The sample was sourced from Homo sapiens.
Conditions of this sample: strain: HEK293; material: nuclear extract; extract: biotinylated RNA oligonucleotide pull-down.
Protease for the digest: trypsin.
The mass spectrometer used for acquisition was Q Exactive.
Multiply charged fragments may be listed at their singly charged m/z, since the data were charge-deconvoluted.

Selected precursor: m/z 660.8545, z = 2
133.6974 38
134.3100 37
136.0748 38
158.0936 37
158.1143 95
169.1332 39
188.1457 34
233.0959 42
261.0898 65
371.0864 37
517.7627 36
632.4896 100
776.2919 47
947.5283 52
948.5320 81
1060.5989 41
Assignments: y8 = 947.5283 | y9 +L = 1060.5989 | b2 +EM = 261.0898 | a2 = 233.0959
Ranking: {"EMLGPVTFIWK": "60%"}
Neutral mass: 1319.694 Da